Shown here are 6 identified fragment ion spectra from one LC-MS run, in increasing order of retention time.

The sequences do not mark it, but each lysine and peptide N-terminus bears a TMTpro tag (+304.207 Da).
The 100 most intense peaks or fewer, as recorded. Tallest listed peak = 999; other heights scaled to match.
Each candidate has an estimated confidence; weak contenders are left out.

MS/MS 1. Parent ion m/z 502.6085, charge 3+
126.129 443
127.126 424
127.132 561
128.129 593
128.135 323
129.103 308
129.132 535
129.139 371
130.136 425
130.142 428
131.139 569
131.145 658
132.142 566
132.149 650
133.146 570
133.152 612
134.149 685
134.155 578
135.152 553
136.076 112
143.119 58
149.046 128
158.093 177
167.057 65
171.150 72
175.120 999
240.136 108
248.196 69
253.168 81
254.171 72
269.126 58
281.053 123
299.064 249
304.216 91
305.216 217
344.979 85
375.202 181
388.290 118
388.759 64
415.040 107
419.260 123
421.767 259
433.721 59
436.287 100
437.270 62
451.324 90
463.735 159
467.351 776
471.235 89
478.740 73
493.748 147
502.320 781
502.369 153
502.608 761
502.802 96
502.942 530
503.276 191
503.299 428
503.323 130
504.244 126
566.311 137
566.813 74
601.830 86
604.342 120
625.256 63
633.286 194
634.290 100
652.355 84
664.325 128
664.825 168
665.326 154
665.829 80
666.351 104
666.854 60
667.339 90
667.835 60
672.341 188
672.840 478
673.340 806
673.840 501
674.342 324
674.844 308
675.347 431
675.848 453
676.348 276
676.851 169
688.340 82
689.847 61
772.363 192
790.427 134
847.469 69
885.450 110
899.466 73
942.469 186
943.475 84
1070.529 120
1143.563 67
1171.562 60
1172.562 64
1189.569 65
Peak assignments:
  175.120 y_1 +R
  375.202 y_3 +AE
  504.244 y_4 +E
  633.286 y_5 +E
  419.260 b_1 +N
  604.342 b_3 +QG
  437.270 b_5^2+ +LR
  566.311 b_7^2+ +EE
  601.830 b_8^2+ +A
  666.351 b_9^2+ +E
  158.093 y_1-17
  772.363 y_6-17
  885.450 y_7-17
  942.469 y_8-17
  1070.529 y_9-17
  502.608 parent^3+
  305.216 cleaved tag
  126.129 tag reporter
  127.126 tag reporter
  127.132 tag reporter
  128.129 tag reporter
  128.135 tag reporter
  129.132 tag reporter
  129.139 tag reporter
  130.136 tag reporter
  130.142 tag reporter
  131.139 tag reporter
  131.145 tag reporter
  132.142 tag reporter
  132.149 tag reporter
  133.146 tag reporter
  133.152 tag reporter
  134.149 tag reporter
  134.155 tag reporter
  135.152 tag reporter
  502.942 parent^3+ isotope
  503.276 parent^3+ 2nd isotope
  566.813 b_7^2+ isotope
  634.290 y_5 isotope
  666.854 b_9^2+ isotope
  943.475 y_8-17 isotope
Suggested sequence: NQGLREEAER (prob. 0.99)

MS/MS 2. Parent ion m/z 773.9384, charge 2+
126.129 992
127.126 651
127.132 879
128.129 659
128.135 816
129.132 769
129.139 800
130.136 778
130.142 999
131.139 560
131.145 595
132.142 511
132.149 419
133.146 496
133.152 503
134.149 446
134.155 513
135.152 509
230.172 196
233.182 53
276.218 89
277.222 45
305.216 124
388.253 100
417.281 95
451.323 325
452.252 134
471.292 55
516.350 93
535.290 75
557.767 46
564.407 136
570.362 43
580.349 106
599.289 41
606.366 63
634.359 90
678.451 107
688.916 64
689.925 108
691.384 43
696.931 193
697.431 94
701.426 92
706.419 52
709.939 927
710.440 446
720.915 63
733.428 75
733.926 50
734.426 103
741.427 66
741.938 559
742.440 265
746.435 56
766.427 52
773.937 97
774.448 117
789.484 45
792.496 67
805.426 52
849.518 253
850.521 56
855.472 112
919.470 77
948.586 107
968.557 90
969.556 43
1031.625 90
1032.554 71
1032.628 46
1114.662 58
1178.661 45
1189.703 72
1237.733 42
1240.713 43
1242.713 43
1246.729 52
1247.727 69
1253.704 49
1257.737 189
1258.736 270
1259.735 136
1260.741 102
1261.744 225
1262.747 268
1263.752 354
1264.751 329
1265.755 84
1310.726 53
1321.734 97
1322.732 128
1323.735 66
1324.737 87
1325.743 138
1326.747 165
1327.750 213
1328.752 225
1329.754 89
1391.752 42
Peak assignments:
  451.323 y_1 +K
  564.407 y_2 +L
  678.451 y_3 +N
  792.496 y_4 +N
  849.518 y_5 +G
  948.586 y_6 +V
  452.252 b_1 +M[Oxidation]
  599.289 b_2 +M[Oxidation]
  1031.625 y_7-64
  535.290 b_2-64
  634.359 b_3-64
  691.384 b_4-64
  805.426 b_5-64
  919.470 b_6-64
  1032.554 b_7-64
  741.938 parent-64^2+
  773.937 parent^2+
  305.216 cleaved tag
  126.129 tag reporter
  127.126 tag reporter
  127.132 tag reporter
  128.129 tag reporter
  128.135 tag reporter
  129.132 tag reporter
  129.139 tag reporter
  130.136 tag reporter
  130.142 tag reporter
  131.139 tag reporter
  131.145 tag reporter
  132.142 tag reporter
  132.149 tag reporter
  133.146 tag reporter
  133.152 tag reporter
  134.149 tag reporter
  134.155 tag reporter
  135.152 tag reporter
  742.440 parent-64^2+ isotope
  850.521 y_5 isotope
  1032.628 y_7-64 isotope
Suggested sequence: M[Oxidation]M[Oxidation]VGNNLK (prob. 0.90)

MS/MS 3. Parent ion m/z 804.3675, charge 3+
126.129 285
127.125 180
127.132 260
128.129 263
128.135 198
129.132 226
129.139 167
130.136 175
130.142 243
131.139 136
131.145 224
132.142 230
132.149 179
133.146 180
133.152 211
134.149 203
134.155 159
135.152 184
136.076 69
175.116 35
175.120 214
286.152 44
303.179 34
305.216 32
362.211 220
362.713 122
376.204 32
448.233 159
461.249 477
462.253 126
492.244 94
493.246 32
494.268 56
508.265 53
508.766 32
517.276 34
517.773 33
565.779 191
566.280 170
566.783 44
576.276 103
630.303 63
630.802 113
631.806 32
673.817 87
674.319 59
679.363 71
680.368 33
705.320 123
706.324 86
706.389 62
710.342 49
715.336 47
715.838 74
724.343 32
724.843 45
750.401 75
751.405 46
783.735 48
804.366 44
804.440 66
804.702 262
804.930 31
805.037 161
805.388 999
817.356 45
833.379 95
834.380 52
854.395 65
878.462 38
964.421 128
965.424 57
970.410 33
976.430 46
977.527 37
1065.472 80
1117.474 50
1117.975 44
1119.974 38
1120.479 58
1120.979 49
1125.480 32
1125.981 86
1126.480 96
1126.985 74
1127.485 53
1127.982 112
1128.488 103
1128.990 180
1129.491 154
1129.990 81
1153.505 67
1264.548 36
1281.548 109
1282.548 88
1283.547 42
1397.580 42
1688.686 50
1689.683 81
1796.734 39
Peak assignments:
  175.120 y_1 +R
  303.179 y_2 +Q
  461.249 y_4 +GT
  576.276 y_5 +D
  705.320 y_6 +E
  833.379 y_7 +Q
  964.421 y_8 +M
  1065.472 y_9 +T
  1281.548 y_11 +ES
  1688.686 y_14 +YED
  362.211 b_3^2+ +RFD
  508.265 b_5^2+ +YE
  565.779 b_6^2+ +D
  630.303 b_7^2+ +E
  673.817 b_8^2+ +S
  724.343 b_9^2+ +T
  286.152 y_2-17
  706.389 b_3-17
  715.336 b_9-18^2+
  804.366 parent^3+
  136.076 Y immonium
  305.216 cleaved tag
  126.129 tag reporter
  127.125 tag reporter
  127.132 tag reporter
  128.129 tag reporter
  128.135 tag reporter
  129.132 tag reporter
  129.139 tag reporter
  130.136 tag reporter
  130.142 tag reporter
  131.139 tag reporter
  131.145 tag reporter
  132.142 tag reporter
  132.149 tag reporter
  133.146 tag reporter
  133.152 tag reporter
  134.149 tag reporter
  134.155 tag reporter
  135.152 tag reporter
  362.713 b_3^2+ isotope
  462.253 y_4 isotope
  508.766 b_5^2+ isotope
  566.280 b_6^2+ isotope
  566.783 b_6^2+ 2nd isotope
  674.319 b_8^2+ isotope
  706.324 y_6 isotope
  715.838 b_9-18^2+ isotope
  724.843 b_9^2+ isotope
  834.380 y_7 isotope
  965.424 y_8 isotope
  1282.548 y_11 isotope
  1283.547 y_11 2nd isotope
  1689.683 y_14 isotope
Suggested sequence: RFDYEDESTMQEDGTQR (prob. 0.99)

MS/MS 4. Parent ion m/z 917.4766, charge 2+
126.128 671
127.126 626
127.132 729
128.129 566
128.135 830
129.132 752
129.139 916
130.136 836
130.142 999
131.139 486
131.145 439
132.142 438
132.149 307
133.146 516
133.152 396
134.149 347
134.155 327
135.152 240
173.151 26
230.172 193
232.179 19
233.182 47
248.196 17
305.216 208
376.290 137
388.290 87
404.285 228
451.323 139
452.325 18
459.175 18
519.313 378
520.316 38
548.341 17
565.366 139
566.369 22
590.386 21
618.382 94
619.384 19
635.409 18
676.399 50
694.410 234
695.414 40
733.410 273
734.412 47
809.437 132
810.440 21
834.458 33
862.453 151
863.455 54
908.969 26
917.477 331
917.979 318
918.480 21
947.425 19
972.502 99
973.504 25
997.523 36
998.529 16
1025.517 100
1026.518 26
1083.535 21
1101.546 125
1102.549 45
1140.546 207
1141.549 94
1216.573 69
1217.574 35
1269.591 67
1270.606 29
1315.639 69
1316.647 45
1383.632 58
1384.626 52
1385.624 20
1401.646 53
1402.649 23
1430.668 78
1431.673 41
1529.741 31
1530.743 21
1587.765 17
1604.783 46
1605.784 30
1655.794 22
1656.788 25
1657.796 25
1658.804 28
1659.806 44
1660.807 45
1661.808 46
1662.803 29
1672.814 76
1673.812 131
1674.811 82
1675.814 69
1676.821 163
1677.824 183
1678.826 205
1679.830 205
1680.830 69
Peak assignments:
  451.323 y_1 +K
  565.366 y_2 +N
  694.410 y_3 +E
  809.437 y_4 +D
  972.502 y_5 +Y
  1101.546 y_6 +E
  1216.573 y_7 +D
  1315.639 y_8 +V
  1430.668 y_9 +D
  404.285 b_1 +V
  519.313 b_2 +D
  618.382 b_3 +V
  733.410 b_4 +D
  862.453 b_5 +E
  1025.517 b_6 +Y
  1140.546 b_7 +D
  1269.591 b_8 +E
  1383.632 b_9 +N
  548.341 y_2-17
  676.399 y_3-18
  1083.535 y_6-18
  376.290 a_1
  590.386 a_3
  834.458 a_5
  997.523 a_6
  908.969 parent-17^2+
  917.477 parent^2+
  459.175 internal DVDE
  305.216 cleaved tag
  126.128 tag reporter
  127.126 tag reporter
  127.132 tag reporter
  128.129 tag reporter
  128.135 tag reporter
  129.132 tag reporter
  129.139 tag reporter
  130.136 tag reporter
  130.142 tag reporter
  131.139 tag reporter
  131.145 tag reporter
  132.142 tag reporter
  132.149 tag reporter
  133.146 tag reporter
  133.152 tag reporter
  134.149 tag reporter
  134.155 tag reporter
  135.152 tag reporter
  452.325 y_1 isotope
  520.316 b_2 isotope
  566.369 y_2 isotope
  619.384 b_3 isotope
  695.414 y_3 isotope
  734.412 b_4 isotope
  810.440 y_4 isotope
  863.455 b_5 isotope
  917.979 parent^2+ isotope
  918.480 parent^2+ 2nd isotope
  973.504 y_5 isotope
  998.529 a_6 isotope
  1026.518 b_6 isotope
  1102.549 y_6 isotope
  1141.549 b_7 isotope
  1217.574 y_7 isotope
  1316.647 y_8 isotope
  1384.626 b_9 isotope
  1385.624 b_9 2nd isotope
  1431.673 y_9 isotope
Suggested sequence: VDVDEYDENK (prob. 0.99)

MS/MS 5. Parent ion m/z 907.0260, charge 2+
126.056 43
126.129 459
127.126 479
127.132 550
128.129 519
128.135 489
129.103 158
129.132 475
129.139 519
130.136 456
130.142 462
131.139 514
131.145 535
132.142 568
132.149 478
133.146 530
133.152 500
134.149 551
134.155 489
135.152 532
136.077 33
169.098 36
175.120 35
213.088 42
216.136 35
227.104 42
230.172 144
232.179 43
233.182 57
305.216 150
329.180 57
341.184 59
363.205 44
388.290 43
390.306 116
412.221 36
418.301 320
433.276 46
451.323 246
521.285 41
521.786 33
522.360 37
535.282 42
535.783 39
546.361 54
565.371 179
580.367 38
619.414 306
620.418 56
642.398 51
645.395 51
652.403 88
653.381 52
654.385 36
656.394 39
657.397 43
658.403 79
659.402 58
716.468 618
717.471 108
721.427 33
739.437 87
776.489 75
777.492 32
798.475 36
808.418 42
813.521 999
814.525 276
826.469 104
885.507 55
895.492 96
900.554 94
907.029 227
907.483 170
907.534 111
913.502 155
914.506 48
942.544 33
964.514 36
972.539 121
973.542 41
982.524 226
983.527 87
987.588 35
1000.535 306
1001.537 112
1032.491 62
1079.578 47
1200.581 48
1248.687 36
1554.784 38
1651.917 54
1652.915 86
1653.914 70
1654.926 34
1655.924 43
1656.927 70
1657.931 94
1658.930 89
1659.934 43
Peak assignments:
  451.323 y_1 +K
  522.360 y_2 +A
  619.414 y_3 +P
  716.468 y_4 +P
  813.521 y_5 +P
  900.554 y_6 +S
  987.588 y_7 +S
  1248.687 y_10 +SSS
  418.301 b_1 +L
  565.371 b_2 +F
  652.403 b_3 +S
  739.437 b_4 +S
  826.469 b_5 +S
  913.502 b_6 +S
  1000.535 b_7 +S
  721.427 b_4-18
  895.492 b_6-18
  982.524 b_7-18
  1079.578 b_8-18
  390.306 a_1
  798.475 a_5
  885.507 a_6
  972.539 a_7
  907.029 parent^2+
  169.098 internal PA
  363.205 internal PPPA
  305.216 cleaved tag
  126.129 tag reporter
  127.126 tag reporter
  127.132 tag reporter
  128.129 tag reporter
  128.135 tag reporter
  129.132 tag reporter
  129.139 tag reporter
  130.136 tag reporter
  130.142 tag reporter
  131.139 tag reporter
  131.145 tag reporter
  132.142 tag reporter
  132.149 tag reporter
  133.146 tag reporter
  133.152 tag reporter
  134.149 tag reporter
  134.155 tag reporter
  135.152 tag reporter
  620.418 y_3 isotope
  717.471 y_4 isotope
  814.525 y_5 isotope
  907.534 parent^2+ isotope
  914.506 b_6 isotope
  973.542 a_7 isotope
  983.527 b_7-18 isotope
  1001.537 b_7 isotope
Suggested sequence: LFSSSSSPPPAK (prob. 0.99)

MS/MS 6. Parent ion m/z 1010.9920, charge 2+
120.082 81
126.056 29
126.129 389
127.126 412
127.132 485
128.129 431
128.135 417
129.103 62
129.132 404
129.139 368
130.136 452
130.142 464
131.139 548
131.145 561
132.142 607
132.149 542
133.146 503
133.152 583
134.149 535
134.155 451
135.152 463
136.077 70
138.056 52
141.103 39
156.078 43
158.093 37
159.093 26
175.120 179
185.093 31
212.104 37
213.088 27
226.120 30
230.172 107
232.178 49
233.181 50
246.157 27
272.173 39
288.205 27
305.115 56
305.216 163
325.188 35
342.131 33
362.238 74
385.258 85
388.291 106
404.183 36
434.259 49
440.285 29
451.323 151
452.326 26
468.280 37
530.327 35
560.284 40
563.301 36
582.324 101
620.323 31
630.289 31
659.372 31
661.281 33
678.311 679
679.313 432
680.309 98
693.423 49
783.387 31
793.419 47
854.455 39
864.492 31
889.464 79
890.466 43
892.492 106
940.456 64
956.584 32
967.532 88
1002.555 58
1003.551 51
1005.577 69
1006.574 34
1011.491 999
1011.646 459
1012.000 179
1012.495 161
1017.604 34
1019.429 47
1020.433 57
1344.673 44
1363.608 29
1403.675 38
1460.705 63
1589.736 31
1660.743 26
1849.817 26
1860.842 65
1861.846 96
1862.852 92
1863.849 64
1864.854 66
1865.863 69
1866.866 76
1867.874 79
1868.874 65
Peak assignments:
  175.120 y_1 +R
  678.311 y_6
  1019.429 y_9 +PED
  362.238 b_1 +G
  530.327 b_3 +PA
  659.372 b_4 +E
  889.464 b_6 +TE
  1002.555 b_7 +L
  158.093 y_1-17
  661.281 y_6-17
  342.131 internal PED
  305.216 cleaved tag
  126.129 tag reporter
  127.126 tag reporter
  127.132 tag reporter
  128.129 tag reporter
  128.135 tag reporter
  129.132 tag reporter
  129.139 tag reporter
  130.136 tag reporter
  130.142 tag reporter
  131.139 tag reporter
  131.145 tag reporter
  132.142 tag reporter
  132.149 tag reporter
  133.146 tag reporter
  133.152 tag reporter
  134.149 tag reporter
  134.155 tag reporter
  135.152 tag reporter
  679.313 y_6 isotope
  890.466 b_6 isotope
  1003.551 b_7 isotope
  1020.433 y_9 isotope
Suggested sequence: GPAETELPEDPSMMGR (prob. 0.99)

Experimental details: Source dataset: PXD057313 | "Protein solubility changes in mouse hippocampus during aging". The sample was prepared from Mus musculus. Conditions of this sample: run type: fraction series; material: hippocampus; fraction: 20. The sample was digested using trypsin. Instrument: Orbitrap Exploris 480, HCD.